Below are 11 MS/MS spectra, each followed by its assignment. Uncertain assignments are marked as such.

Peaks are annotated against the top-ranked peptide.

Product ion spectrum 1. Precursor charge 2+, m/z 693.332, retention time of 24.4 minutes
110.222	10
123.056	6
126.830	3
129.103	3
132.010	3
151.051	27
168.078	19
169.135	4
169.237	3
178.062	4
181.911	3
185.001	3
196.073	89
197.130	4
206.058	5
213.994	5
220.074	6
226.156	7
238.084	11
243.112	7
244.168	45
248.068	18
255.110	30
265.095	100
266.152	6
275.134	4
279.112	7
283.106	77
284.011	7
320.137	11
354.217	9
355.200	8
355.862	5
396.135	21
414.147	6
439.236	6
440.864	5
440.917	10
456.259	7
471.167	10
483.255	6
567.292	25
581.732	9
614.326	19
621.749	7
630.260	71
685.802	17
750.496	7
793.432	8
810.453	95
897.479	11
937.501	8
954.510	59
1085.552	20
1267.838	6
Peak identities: {"y1-H2O": 129.103, "internal PV-CO": 169.135, "b2-H2O": 196.073, "internal PV": 197.130, "y2-H2O": 226.156, "internal NQ": 243.112, "y2": 244.168, "b3-H2O": 283.106, "y3-H2O": 354.217, "y3-NH3": 355.200, "b4-H2O": 414.147, "internal PVNQ": 439.236, "b5-H2O": 471.167, "y4-NH3": 483.255, "internal PVNQQ": 567.292, "y5": 614.326, "y7-NH3": 793.432, "y7": 810.453, "y8": 897.479, "y9": 954.510, "y10": 1085.552}
Rank 1: (ac)-NGSMGSPVNQQPK
Probability: 0.99
Alternative assignments: none found
Matched intensity: 53%
Taxon: Homo sapiens
Measured neutral mass: 1384.649 Da
Residues whose order the peaks leave open: N1-S3, P7-V8, N9-Q11, P12-K13

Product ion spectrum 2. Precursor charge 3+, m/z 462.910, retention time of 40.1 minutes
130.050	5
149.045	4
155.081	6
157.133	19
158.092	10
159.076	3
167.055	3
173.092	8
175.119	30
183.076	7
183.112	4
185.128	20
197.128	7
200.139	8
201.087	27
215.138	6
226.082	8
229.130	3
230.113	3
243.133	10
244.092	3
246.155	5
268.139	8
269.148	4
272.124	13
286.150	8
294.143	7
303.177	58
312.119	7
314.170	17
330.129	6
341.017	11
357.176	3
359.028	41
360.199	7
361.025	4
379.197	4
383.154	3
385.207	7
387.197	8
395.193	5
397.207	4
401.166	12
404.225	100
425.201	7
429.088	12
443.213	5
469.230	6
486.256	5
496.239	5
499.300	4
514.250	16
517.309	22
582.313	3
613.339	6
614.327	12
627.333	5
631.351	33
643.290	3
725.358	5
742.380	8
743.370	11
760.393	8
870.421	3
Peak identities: {"a2": 157.133, "y1-NH3": 158.092, "internal TG": 159.076, "internal AE-CO": 173.092, "y1": 175.119, "internal AE-H2O": 183.076, "b2": 185.128, "internal LT-H2O": 197.128, "internal AE": 201.087, "internal LT": 215.138, "internal EN-H2O": 226.082, "y2-NH3": 229.130, "internal TGA": 230.113, "internal EI": 243.133, "internal EN": 244.092, "y2": 246.155, "internal AEA": 272.124, "y3-NH3": 286.150, "y3": 303.177, "internal EAE-H2O": 312.119, "b3": 314.170, "internal EAE": 330.129, "internal IEN": 357.176, "b4": 385.207, "y4-NH3": 387.197, "internal AEAE": 401.166, "y4": 404.225, "internal EAEI": 443.213, "a5": 486.256, "b5-H2O": 496.239, "y5-H2O": 499.300, "b5": 514.250, "y5": 517.309, "y6-H2O": 613.339, "y6-NH3": 614.327, "b6": 627.333, "y6": 631.351, "y7-H2O": 742.380, "y7-NH3": 743.370, "y7": 760.393, "b8": 870.421}
Rank 1: IAEAEIENLTGAR
Probability: 0.99
Alternative assignments: none found
Matched intensity: 78%
Taxon: Homo sapiens
Measured neutral mass: 1385.708 Da
Residues whose order the peaks leave open: I1-A2

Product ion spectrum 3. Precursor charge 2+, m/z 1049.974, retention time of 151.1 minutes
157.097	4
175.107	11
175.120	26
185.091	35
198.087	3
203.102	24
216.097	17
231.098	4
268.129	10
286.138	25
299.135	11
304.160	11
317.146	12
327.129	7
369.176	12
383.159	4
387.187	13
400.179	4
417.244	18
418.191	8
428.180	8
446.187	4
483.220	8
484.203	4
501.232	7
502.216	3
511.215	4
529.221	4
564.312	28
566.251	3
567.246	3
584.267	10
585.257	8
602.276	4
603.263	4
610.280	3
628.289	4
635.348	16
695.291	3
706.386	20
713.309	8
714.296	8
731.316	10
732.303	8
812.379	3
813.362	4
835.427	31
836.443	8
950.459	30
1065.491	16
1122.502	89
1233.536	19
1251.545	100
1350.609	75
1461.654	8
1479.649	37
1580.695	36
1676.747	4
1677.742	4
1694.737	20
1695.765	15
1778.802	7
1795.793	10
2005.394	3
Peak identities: {"a2": 175.107, "y1": 175.120, "b2-H2O": 185.091, "internal TN-H2O": 198.087, "b2": 203.102, "internal TN": 216.097, "internal TQ(deam)": 231.098, "b3-H2O": 286.138, "internal TTN-H2O": 299.135, "y2": 304.160, "internal TTN": 317.146, "b4-H2O": 387.187, "y3": 417.244, "internal TTTN": 418.191, "internal TNTQ(deam)": 446.187, "b5-H2O": 501.232, "b5-NH3": 502.216, "y4": 564.312, "b6-H2O": 602.276, "b6-NH3": 603.263, "y5": 635.348, "y6": 706.386, "b7-H2O": 731.316, "b7-NH3": 732.303, "y7": 835.427, "y8": 950.459, "y9": 1065.491, "y10": 1122.502, "y11-H2O": 1233.536, "y11": 1251.545, "y12": 1350.609, "y13-H2O": 1461.654, "y13": 1479.649, "y14": 1580.695, "y15-H2O": 1676.747, "y15-H2O isotope": 1677.742, "y15": 1694.737, "b17": 1795.793}
Rank 1: TTTTNTQ(deam)VEGDDEAAFLER
Probability: 0.99
Alternative assignments: none found
Matched intensity: 83%
Taxon: Homo sapiens
Measured neutral mass: 2097.933 Da
Residues whose order the peaks leave open: none

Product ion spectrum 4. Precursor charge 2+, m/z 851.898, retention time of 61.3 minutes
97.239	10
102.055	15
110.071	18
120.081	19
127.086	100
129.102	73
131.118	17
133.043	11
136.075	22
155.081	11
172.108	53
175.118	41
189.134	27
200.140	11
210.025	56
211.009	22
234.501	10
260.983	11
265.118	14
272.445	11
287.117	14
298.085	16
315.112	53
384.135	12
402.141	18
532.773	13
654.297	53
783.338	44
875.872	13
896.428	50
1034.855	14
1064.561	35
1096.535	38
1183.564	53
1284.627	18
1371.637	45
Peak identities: {"immonium E": 102.055, "immonium F": 120.081, "immonium C(cam)": 133.043, "b1": 172.108, "y1": 175.118, "b2-NH3": 315.112, "b3-NH3": 402.141, "y5": 654.297, "y6": 783.338, "y7": 896.428, "y9": 1096.535, "y10": 1183.564, "y11": 1284.627, "y12": 1371.637}
Rank 1: (carb)-KC(cam)STSSLLEAC(cam)TFR
Probability: 0.99
Alternative assignments: none found
Matched intensity: 49%
Taxon: Homo sapiens
Measured neutral mass: 1701.781 Da
Residues whose order the peaks leave open: S6-L7, A10-F13

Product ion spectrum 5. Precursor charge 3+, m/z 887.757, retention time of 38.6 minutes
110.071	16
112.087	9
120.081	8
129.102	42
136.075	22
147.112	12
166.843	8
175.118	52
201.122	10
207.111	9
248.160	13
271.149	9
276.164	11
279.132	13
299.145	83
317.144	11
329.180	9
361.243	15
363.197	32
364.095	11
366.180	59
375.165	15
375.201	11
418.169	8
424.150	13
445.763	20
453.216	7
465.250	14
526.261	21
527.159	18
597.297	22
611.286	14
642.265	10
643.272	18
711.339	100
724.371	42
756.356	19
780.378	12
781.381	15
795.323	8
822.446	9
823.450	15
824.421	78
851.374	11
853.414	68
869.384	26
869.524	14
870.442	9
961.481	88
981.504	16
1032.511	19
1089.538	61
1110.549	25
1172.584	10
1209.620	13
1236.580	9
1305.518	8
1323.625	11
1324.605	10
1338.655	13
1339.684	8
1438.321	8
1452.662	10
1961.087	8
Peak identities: {"immonium H": 110.071, "immonium R-NH3": 112.087, "immonium Y": 136.075, "y1": 175.118, "y2": 276.164, "internal GSAL": 329.180, "y3": 363.197, "y4": 526.261, "y5": 597.297, "y6": 711.339, "y7": 824.421, "y8": 961.481, "y9": 1032.511, "y10": 1089.538}
Rank 1: (carb)-N(deam)RPGSALEKEVESMGAHLNAYSTR
Probability: 0.70
Alternative assignments: (carb)-NRPGSALEKEVESMGAHLNAYSTR isolated at M+1 (0.10); (carb)-NR(cit)PGSALEKEVESMGAHLNAYSTR (0.05); N(deam)RPGSALEK(carb)EVESMGAHLNAYSTR (0.05)
Taxon: Homo sapiens
Measured neutral mass: 2660.249 Da

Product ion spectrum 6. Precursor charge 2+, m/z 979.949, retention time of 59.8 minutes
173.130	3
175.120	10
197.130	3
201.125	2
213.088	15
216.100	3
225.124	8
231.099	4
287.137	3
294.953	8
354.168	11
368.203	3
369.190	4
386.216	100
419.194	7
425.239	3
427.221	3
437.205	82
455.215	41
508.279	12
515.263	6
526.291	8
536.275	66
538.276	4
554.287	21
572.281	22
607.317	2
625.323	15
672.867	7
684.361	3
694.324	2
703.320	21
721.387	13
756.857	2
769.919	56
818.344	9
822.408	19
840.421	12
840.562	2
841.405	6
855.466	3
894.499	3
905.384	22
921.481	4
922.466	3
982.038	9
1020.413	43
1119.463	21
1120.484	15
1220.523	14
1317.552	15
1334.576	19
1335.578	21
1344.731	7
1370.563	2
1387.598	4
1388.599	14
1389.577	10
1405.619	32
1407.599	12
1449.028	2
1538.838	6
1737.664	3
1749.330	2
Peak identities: {"internal TV-CO": 173.130, "y1": 175.120, "a2": 197.130, "internal TV": 201.125, "internal ET-H2O": 213.088, "internal NT": 216.100, "b2": 225.124, "internal ET": 231.099, "internal ANT": 287.137, "b3": 354.168, "y3-H2O": 368.203, "y3-NH3": 369.190, "y3": 386.216, "a4": 427.221, "b4-H2O": 437.205, "b4": 455.215, "y4": 515.263, "a5": 526.291, "b5-H2O": 536.275, "b5": 554.287, "y5": 572.281, "b6-H2O": 607.317, "b6": 625.323, "y6": 703.320, "y7": 818.344, "b8-H2O": 822.408, "b8": 840.421, "y8": 905.384, "b9-H2O": 921.481, "b9-NH3": 922.466, "y9": 1020.413, "y10": 1119.463, "y11": 1220.523, "y12-NH3": 1317.552, "y12": 1334.576, "y12 isotope": 1335.578, "b13-NH3": 1370.563, "b13": 1387.598, "y13-NH3": 1388.599, "y13": 1405.619}
Rank 1: (pyro)-QLETVANTVDSDMGEPNR
Probability: 0.99
Alternative assignments: none found
Matched intensity: 78%
Taxon: Homo sapiens
Measured neutral mass: 1957.883 Da
Residues whose order the peaks leave open: Q1-L2, P16-N17

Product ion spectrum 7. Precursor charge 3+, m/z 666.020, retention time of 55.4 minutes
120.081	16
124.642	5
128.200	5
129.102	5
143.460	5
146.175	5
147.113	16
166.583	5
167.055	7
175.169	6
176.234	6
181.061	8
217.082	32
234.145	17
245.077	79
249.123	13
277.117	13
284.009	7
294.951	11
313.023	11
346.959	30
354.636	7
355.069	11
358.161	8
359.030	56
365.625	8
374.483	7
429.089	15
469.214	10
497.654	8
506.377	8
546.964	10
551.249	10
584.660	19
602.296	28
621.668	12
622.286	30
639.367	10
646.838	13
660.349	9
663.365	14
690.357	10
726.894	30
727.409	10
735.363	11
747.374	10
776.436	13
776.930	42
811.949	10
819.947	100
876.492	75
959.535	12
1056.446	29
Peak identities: {"y1-H2O": 129.102, "y1": 147.113, "a2": 217.082, "y2": 234.145, "b2": 245.077, "b3": 358.161, "y14 3+": 546.964, "y15 3+": 584.660, "y12 2+": 726.894, "y13 2+": 776.436, "y14 2+": 819.947, "y15 2+": 876.492}
Rank 1: DEISVQHIREELAELSK
Probability: 0.90
Alternative assignments: none found
Matched intensity: 43%
Taxon: Homo sapiens
Measured neutral mass: 1995.038 Da
Residues whose order the peaks leave open: D1-E2, Q6-L15

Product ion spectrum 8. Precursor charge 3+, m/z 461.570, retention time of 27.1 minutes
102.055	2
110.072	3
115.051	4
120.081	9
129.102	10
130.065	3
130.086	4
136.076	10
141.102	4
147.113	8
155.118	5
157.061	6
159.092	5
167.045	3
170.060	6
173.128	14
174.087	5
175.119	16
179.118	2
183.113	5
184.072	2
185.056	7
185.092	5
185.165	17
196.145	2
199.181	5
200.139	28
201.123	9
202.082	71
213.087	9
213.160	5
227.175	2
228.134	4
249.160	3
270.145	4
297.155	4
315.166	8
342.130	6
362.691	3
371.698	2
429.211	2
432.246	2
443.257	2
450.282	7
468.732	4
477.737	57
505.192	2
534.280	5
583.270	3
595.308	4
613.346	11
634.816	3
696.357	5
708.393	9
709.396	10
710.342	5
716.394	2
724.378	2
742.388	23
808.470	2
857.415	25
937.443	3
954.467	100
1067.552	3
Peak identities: {"immonium E": 102.055, "immonium F": 120.081, "immonium Y": 136.076, "a2": 173.128, "internal SN-CO": 174.087, "y1": 175.119, "b2-H2O": 183.113, "internal SN-H2O": 184.072, "internal PD-CO": 185.092, "internal NI-CO": 200.139, "b2": 201.123, "internal SN": 202.082, "internal PD": 213.087, "internal NI": 228.134, "b3-H2O": 297.155, "b3": 315.166, "internal PDE": 342.130, "y5-H2O 2+": 362.691, "y5 2+": 371.698, "y6 2+": 429.211, "y3": 450.282, "y7-H2O 2+": 468.732, "y7 2+": 477.737, "internal PDEY": 505.192, "y8 2+": 534.280, "y4": 613.346, "y10 2+": 634.816, "y5-H2O": 724.378, "y5": 742.388, "y6": 857.415, "y7-NH3": 937.443, "y7": 954.467, "y8": 1067.552}
Rank 1: ISNIPDEYFKR isolated at M+1
Probability: 0.85
Alternative assignments: anything else (0.15)
Matched intensity: 75%
Taxon: Homo sapiens
Measured neutral mass: 1381.688 Da (M+1 peak)
Residues whose order the peaks leave open: F9-K10

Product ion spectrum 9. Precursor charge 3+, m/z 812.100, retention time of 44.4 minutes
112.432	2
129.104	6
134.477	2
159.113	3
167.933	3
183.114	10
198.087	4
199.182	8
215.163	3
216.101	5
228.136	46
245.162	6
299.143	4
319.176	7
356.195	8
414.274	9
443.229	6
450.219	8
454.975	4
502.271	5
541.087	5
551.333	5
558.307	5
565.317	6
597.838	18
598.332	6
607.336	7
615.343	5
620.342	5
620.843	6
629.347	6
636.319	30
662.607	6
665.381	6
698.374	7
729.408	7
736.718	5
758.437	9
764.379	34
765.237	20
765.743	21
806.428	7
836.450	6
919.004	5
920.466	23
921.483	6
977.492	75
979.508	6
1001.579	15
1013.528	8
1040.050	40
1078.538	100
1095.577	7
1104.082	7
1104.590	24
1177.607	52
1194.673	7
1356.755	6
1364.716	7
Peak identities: {"internal QS-H2O": 198.087, "internal QS": 216.101, "b3": 228.136, "y3": 319.176, "b4": 356.195, "internal KSVV": 414.274, "b5": 443.229, "y4": 450.219, "b13-H2O 2+": 620.342, "b13-NH3 2+": 620.843, "b13 2+": 629.347, "y6": 636.319, "b15 2+": 729.408, "y7": 764.379, "p-NH3 3+": 806.428, "y9": 920.466, "y10": 977.492, "y21 2+": 1040.050, "y11": 1078.538, "y22-NH3 2+": 1095.577, "y22 2+": 1104.082, "y12": 1177.607, "b14": 1356.755}
Rank 1: GAVQSGVDKTKSVVTGGVQSVMGSR
Probability: 0.90
Alternative assignments: none found
Matched intensity: 65%
Taxon: Homo sapiens
Measured neutral mass: 2433.278 Da
Residues whose order the peaks leave open: G1-V3, G6-V13, G17-V18, S20-V21, G23-R25

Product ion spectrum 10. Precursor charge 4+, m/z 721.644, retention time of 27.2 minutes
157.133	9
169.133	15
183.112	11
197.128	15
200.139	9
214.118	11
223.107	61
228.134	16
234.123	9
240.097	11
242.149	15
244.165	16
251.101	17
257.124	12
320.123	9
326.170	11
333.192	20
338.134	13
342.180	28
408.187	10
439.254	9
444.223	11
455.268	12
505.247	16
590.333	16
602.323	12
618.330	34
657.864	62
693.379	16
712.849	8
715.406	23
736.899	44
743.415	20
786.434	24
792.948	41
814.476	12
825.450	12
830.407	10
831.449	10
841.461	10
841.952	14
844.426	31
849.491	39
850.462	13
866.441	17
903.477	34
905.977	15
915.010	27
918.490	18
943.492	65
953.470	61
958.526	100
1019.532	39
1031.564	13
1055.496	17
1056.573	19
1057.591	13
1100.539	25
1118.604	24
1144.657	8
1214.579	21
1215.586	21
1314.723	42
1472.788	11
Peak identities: {"internal PV-CO": 169.133, "internal PV": 197.128, "internal QV-CO": 200.139, "internal QV": 228.134, "y4-H2O 2+": 242.149, "y2": 244.165, "internal QQ": 257.124, "internal PEV": 326.170, "b3": 342.180, "internal PEVI": 439.254, "b4": 455.268, "internal PMLY": 505.247, "a5": 590.333, "b5": 618.330, "y12 2+": 657.864, "y13 2+": 693.379, "y14 2+": 736.899, "y15 2+": 786.434, "y7": 831.449, "y16-H2O 2+": 841.461, "y16-NH3 2+": 841.952, "b7": 844.426, "y16 2+": 850.462, "y17-NH3 2+": 905.977, "y8": 918.490, "b8": 943.492, "y9": 1019.532, "b9": 1056.573, "y10": 1118.604, "y12": 1314.723, "y14": 1472.788}
Rank 1: LPMLYPEVIQQVSAPVVTSTTQEKPK
Probability: 0.99
Alternative assignments: none found
Matched intensity: 48%
Taxon: Homo sapiens
Measured neutral mass: 2882.547 Da
Residues whose order the peaks leave open: L1-M3, P6-E7, P15-V16, T20-K24, P25-K26

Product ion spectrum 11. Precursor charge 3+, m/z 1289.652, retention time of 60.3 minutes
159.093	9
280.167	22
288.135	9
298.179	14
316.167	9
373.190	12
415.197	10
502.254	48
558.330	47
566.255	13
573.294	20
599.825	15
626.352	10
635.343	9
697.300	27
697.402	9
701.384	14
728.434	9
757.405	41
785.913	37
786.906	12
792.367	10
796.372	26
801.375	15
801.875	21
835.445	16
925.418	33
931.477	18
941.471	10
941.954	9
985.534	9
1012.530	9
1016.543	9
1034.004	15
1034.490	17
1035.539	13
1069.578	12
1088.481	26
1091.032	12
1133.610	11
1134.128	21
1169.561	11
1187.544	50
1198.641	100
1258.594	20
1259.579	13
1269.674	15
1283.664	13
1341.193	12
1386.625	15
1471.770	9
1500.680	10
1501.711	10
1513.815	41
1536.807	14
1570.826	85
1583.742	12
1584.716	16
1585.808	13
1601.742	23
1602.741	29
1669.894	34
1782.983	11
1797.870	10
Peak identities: {"immonium W": 159.093, "internal TPV-H2O": 280.167, "internal TW": 288.135, "internal TPV": 298.179, "internal PFA": 316.167, "internal GPFA": 373.190, "internal AQNT": 415.197, "y4": 502.254, "b5": 566.255, "y5": 573.294, "y11 2+": 599.825, "internal PGITEK": 626.352, "y12 2+": 635.343, "b6": 697.300, "y6": 701.384, "y14 2+": 757.405, "y15 2+": 785.913, "b14-H2O 2+": 792.367, "b7": 796.372, "b14 2+": 801.375, "b14 2+ isotope": 801.875, "y16 2+": 835.445, "b8": 925.418, "y8": 931.477, "b18-H2O 2+": 1034.004, "b18-NH3 2+": 1034.490, "y19 2+": 1035.539, "b9": 1088.481, "b19-NH3 2+": 1091.032, "y21 2+": 1133.610, "b10-H2O": 1169.561, "b10": 1187.544, "y11": 1198.641, "b11": 1258.594, "y12": 1269.674, "p-H2O 3+": 1283.664, "b12": 1386.625, "y27 2+": 1471.770, "b13": 1500.680, "y14": 1513.815, "y15": 1570.826, "b14-H2O": 1583.742, "b14-NH3": 1584.716, "y29 2+": 1585.808, "b14": 1601.742, "b14 isotope": 1602.741, "y16": 1669.894, "y17": 1782.983, "b16": 1797.870}
Rank 1: EALDHMVEYVAQNTPVTWLVGPFAPGITEKAPEEK
Probability: 0.98
Alternative assignments: none found
Matched intensity: 84%
Taxon: Homo sapiens
Measured neutral mass: 3865.934 Da
Residues whose order the peaks leave open: E1-H5, P15-V16, T17-W18, P22-F23, P25-I27, T28-E29, P32-K35

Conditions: The sample comes from Homo sapiens. Enzymatic digestion was performed using trypsin. These are HCD spectra.